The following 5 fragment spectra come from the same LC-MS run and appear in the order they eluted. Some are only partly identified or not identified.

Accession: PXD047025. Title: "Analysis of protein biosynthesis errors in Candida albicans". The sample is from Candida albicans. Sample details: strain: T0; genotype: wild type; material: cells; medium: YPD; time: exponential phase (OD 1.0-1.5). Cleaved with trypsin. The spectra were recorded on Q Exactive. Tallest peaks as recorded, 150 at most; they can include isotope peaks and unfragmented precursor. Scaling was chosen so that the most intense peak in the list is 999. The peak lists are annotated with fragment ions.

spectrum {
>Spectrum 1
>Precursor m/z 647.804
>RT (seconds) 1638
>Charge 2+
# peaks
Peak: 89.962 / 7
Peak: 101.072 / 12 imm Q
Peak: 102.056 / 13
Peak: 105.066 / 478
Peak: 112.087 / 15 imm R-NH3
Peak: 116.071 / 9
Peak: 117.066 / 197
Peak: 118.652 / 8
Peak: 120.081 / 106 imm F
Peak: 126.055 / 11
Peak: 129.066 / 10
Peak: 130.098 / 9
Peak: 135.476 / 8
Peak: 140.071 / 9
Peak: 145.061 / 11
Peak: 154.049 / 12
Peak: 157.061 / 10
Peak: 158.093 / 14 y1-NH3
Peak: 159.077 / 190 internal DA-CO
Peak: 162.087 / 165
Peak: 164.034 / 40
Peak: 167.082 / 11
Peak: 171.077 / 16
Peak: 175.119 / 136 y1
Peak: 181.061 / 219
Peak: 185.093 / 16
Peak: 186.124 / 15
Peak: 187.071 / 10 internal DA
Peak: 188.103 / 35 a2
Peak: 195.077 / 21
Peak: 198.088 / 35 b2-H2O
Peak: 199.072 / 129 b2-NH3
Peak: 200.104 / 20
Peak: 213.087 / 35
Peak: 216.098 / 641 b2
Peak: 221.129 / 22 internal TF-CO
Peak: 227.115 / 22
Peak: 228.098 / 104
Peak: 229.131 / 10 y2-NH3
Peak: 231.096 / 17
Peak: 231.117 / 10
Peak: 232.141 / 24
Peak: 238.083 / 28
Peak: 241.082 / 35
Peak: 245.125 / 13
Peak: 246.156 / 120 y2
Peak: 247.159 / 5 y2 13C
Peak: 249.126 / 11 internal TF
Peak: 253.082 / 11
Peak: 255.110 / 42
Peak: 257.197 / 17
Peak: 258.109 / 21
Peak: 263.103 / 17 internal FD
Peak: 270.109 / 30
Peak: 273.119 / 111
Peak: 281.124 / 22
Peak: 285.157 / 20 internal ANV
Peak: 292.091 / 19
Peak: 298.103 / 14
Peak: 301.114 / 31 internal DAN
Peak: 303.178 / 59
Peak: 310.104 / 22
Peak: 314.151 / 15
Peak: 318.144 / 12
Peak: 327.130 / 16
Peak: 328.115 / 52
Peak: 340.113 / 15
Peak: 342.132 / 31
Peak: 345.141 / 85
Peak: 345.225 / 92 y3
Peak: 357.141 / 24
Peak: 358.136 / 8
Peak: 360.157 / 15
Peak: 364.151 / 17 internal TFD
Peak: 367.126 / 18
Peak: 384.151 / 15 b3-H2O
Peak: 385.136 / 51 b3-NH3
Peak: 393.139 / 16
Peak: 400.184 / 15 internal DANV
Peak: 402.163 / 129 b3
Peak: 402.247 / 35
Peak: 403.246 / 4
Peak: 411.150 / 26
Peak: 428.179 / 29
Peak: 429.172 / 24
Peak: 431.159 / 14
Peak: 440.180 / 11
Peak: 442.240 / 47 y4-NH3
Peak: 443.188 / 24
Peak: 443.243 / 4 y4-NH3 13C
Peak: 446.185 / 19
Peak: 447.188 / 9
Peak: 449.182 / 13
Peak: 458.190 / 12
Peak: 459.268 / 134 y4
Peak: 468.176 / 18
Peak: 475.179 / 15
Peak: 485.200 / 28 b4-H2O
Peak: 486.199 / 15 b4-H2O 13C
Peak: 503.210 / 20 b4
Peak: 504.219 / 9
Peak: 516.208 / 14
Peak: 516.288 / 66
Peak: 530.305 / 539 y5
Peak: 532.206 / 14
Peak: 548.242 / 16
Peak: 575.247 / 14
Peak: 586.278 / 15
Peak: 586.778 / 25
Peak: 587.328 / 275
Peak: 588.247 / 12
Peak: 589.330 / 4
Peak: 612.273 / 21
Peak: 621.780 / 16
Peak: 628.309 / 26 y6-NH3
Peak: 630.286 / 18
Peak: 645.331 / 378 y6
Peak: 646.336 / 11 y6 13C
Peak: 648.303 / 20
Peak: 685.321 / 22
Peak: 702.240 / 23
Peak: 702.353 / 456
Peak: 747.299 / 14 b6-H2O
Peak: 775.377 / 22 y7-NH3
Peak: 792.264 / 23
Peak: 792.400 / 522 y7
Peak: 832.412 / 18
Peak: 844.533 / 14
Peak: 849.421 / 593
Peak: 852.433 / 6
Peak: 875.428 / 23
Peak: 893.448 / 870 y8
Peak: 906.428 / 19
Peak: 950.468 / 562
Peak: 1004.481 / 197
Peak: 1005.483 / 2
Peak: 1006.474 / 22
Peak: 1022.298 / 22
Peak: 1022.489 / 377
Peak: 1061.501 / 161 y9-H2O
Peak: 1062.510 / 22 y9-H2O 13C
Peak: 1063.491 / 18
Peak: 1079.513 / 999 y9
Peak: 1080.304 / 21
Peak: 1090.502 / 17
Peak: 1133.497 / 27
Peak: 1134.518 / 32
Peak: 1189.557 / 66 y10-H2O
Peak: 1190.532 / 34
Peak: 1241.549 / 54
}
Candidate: SQE(cam)TFDANVAR
P(correct): 70%

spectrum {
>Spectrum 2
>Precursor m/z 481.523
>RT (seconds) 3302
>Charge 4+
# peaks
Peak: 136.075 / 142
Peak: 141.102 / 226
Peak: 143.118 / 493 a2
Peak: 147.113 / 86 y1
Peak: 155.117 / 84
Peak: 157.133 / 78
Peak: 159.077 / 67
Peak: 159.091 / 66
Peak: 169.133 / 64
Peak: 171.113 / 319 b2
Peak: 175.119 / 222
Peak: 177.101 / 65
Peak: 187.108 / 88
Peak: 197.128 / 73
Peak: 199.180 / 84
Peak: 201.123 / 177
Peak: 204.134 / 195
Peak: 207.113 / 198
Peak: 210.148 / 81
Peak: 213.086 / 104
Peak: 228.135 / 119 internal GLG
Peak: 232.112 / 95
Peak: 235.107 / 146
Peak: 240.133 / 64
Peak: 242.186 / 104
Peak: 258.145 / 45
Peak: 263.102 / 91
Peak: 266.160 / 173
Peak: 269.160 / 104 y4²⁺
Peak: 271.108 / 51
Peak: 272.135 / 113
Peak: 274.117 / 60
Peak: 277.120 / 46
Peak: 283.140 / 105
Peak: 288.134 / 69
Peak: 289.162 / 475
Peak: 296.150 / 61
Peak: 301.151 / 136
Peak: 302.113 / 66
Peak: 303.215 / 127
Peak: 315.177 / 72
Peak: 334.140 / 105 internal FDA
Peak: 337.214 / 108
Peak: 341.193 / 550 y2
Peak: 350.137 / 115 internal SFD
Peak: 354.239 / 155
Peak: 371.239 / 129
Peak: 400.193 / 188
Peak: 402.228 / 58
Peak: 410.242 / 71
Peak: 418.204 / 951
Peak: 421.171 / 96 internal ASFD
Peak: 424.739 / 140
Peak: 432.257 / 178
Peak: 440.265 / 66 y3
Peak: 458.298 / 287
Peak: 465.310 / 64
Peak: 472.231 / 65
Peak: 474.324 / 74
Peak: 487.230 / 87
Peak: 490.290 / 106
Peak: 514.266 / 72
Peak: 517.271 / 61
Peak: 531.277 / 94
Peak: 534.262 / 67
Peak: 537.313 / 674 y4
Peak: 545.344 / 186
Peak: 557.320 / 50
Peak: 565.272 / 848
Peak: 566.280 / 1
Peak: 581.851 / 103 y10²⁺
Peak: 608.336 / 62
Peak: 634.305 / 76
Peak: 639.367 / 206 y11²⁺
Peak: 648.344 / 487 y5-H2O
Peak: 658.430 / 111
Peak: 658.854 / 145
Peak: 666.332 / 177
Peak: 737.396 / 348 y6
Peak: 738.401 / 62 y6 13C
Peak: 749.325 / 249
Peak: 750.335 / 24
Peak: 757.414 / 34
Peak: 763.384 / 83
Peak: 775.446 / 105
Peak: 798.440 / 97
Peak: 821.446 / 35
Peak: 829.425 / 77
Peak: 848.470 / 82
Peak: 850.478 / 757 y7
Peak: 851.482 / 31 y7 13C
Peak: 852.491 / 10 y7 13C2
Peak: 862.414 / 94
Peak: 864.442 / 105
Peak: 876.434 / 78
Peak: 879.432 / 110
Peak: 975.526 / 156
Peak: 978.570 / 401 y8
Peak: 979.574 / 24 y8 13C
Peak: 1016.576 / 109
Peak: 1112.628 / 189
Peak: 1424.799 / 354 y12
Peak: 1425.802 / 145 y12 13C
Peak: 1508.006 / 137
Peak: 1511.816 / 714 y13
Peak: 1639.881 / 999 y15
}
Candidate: LGLGASFDALKLAEPVH(cam)K
P(correct): 45%
Close rivals: LGLGASFDALKLAEPVHK(cam) [30%]
The peaks do not settle the modification site.

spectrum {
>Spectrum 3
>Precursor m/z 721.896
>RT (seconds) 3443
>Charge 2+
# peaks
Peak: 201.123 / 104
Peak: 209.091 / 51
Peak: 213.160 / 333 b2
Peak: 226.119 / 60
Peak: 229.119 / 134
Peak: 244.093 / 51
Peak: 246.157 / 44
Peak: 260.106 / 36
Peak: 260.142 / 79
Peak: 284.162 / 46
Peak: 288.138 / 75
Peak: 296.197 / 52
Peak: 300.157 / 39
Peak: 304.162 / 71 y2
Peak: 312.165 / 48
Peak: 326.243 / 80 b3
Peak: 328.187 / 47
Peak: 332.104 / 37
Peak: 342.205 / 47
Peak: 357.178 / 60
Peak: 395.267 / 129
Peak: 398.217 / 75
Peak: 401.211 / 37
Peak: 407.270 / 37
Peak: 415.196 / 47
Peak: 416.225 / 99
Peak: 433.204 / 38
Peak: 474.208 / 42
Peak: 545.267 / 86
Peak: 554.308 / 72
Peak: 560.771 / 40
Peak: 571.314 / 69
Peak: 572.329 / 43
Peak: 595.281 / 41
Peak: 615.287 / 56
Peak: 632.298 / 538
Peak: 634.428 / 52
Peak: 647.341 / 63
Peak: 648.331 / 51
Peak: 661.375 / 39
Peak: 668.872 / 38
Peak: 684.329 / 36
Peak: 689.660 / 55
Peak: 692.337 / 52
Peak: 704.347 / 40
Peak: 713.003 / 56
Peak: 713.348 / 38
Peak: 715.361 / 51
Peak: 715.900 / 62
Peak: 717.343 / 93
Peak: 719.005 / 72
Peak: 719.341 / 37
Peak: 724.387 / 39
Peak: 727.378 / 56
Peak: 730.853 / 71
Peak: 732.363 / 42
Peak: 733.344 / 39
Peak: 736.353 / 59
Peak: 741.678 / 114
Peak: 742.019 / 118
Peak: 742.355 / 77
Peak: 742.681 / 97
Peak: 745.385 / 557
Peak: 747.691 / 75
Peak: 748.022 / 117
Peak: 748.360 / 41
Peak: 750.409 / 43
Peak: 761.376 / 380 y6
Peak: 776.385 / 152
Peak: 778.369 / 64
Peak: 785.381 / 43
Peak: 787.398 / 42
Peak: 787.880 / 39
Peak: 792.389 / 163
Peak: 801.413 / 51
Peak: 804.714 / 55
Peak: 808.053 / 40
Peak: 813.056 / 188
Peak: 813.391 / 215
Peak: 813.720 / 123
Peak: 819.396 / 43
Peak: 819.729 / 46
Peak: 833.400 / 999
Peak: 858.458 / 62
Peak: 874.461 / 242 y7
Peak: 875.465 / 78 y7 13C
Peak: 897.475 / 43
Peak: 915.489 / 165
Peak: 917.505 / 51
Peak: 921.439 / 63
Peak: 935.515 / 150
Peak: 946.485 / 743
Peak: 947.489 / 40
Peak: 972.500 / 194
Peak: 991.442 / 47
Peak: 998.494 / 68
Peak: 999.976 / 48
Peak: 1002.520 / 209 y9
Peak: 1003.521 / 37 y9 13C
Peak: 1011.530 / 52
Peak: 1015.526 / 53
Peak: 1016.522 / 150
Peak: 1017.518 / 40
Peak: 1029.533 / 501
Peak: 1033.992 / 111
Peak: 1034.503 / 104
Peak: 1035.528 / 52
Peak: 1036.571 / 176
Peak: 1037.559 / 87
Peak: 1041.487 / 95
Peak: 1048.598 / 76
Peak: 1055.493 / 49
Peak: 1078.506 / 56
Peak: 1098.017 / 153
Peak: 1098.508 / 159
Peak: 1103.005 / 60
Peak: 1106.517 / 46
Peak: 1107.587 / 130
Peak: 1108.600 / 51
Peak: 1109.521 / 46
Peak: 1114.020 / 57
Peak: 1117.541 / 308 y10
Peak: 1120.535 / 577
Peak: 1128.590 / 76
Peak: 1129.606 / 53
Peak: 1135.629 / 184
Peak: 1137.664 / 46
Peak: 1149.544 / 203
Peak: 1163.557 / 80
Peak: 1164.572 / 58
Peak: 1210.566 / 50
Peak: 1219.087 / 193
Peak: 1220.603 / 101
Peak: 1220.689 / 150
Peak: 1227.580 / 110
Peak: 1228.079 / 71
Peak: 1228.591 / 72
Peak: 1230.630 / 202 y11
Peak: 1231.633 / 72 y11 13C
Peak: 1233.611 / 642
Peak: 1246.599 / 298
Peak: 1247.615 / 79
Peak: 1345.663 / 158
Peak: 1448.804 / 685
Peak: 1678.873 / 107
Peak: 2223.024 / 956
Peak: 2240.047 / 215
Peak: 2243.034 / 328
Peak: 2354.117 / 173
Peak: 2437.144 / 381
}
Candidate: LVIDGALGTE(cam)LER
P(correct): 30%

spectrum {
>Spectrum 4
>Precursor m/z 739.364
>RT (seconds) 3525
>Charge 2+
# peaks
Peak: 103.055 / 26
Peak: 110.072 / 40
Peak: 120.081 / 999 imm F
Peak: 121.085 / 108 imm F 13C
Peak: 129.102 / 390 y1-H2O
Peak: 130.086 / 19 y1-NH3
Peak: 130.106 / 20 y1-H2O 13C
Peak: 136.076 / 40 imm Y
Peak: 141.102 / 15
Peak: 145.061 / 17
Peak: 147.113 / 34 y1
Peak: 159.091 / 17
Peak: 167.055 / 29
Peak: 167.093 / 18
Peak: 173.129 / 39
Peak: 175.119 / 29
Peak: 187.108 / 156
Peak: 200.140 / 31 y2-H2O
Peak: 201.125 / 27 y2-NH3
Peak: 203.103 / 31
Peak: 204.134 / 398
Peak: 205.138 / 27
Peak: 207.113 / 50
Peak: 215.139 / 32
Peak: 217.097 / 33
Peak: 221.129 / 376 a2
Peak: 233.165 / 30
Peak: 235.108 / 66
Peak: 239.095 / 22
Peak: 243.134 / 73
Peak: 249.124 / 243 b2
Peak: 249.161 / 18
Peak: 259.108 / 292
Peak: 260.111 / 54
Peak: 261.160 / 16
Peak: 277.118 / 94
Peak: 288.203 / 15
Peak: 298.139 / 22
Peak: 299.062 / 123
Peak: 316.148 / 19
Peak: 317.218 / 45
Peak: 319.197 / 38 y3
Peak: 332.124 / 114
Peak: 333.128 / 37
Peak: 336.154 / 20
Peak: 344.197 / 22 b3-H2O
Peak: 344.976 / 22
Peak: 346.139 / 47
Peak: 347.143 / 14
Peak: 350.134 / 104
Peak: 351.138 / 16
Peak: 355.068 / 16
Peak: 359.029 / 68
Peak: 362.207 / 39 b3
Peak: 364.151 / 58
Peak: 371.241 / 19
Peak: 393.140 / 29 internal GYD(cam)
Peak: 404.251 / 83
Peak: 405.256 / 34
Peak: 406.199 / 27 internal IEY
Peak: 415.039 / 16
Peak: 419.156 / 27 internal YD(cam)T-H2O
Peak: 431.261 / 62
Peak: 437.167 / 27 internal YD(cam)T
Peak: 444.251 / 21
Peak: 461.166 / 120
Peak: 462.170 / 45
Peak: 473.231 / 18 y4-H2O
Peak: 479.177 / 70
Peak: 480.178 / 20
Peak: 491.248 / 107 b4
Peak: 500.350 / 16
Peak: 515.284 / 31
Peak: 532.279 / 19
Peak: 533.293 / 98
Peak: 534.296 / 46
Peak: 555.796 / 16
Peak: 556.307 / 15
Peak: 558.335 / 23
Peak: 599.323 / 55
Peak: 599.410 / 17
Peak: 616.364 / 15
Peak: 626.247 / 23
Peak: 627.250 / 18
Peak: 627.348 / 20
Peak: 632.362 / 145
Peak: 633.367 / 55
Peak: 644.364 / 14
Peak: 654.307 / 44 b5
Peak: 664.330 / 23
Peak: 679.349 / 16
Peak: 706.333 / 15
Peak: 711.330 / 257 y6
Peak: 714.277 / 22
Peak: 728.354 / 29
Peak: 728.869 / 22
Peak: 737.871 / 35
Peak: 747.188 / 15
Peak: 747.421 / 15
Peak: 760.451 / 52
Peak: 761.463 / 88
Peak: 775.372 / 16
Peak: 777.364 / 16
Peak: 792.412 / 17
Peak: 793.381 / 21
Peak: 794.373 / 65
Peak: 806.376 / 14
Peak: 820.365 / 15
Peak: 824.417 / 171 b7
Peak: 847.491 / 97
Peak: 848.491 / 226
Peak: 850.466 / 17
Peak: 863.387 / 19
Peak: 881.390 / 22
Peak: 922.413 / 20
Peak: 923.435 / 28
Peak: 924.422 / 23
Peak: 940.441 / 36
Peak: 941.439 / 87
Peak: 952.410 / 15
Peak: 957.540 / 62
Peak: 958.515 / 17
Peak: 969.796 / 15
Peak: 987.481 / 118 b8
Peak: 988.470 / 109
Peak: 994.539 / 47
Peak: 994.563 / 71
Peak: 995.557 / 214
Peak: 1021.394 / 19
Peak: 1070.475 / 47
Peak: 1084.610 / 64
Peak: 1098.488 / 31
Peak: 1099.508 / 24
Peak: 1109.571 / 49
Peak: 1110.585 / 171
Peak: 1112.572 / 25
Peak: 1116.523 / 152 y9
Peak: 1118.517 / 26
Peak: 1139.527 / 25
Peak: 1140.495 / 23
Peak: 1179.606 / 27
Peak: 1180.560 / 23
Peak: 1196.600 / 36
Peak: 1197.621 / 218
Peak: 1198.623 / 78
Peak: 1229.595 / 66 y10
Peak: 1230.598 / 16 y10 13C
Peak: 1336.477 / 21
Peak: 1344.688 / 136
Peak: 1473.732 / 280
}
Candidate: TFIEYLGYD(cam)TAK
P(correct): 75%

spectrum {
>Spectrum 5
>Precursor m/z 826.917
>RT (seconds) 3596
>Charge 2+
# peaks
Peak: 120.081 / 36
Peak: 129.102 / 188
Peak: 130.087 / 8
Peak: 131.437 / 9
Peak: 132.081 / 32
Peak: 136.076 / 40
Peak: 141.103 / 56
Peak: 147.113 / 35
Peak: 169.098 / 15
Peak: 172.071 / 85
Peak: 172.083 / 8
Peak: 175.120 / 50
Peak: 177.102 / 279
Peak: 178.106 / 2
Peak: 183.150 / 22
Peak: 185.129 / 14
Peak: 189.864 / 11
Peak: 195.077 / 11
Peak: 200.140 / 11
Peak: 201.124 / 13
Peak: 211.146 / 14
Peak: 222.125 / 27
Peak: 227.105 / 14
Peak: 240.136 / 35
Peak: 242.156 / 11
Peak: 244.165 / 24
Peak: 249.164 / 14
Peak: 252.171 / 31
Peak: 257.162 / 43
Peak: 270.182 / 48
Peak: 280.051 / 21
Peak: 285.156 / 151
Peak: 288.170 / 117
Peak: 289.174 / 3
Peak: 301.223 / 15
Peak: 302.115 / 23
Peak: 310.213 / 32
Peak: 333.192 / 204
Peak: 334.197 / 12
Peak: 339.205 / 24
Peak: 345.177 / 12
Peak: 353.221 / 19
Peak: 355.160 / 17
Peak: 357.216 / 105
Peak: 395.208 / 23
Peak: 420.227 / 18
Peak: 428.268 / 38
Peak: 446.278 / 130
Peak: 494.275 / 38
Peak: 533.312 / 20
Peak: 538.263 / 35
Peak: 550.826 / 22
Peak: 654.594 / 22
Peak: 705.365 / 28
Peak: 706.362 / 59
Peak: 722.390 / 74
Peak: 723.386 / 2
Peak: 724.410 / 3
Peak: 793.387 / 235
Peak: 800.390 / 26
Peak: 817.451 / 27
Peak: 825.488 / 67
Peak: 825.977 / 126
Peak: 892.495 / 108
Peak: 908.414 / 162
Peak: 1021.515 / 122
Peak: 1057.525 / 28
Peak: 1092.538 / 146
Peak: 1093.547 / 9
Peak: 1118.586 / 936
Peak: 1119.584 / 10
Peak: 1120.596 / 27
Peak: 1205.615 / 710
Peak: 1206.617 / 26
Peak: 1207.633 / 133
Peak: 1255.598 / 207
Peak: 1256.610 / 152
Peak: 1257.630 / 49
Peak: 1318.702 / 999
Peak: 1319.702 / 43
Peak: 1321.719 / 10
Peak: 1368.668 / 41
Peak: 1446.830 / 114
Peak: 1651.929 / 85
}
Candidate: unknown